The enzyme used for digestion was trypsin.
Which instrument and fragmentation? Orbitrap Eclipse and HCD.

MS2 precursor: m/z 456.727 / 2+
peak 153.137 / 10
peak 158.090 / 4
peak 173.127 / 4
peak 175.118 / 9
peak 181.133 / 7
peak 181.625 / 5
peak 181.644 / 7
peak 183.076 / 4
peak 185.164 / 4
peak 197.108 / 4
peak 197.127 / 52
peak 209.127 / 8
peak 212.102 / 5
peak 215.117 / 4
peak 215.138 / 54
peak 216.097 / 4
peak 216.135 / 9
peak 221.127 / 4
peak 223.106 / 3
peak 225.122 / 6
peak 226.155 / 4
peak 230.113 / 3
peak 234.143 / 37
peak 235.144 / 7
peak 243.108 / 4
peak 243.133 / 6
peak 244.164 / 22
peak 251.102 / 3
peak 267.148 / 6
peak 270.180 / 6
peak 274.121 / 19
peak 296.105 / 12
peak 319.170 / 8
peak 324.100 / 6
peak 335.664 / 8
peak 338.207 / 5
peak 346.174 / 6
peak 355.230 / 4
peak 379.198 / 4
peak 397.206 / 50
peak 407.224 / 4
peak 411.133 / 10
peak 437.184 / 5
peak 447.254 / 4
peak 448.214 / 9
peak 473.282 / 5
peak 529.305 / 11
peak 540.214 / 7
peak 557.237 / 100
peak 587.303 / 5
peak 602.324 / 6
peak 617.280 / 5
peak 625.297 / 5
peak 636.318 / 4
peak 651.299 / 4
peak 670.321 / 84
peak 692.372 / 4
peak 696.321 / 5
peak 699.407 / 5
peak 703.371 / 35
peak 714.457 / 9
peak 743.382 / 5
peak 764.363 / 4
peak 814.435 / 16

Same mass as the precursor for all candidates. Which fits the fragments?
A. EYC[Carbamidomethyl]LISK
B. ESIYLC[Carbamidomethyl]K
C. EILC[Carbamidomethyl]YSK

Selected: C, EILC[Carbamidomethyl]YSK.

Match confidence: 0.95
Fragment annotation: a2 215.138; y2-H2O 216.135; internal-YS-CO 223.106; b2-H2O 225.122; y2 234.143; b2 243.133; internal-YS 251.102; internal-LC[Carbamidomethyl] 274.121; internal-C[Carbamidomethyl]Y-CO 296.105; internal-C[Carbamidomethyl]Y 324.100; y5(2+) 335.664; b3-H2O 338.207; y3-H2O 379.198; y3 397.206; internal-C[Carbamidomethyl]YS 411.133; internal-LC[Carbamidomethyl]Y 437.184; parent-NH3(2+) 448.214; y4-NH3 540.214; y4 557.237; y5 670.321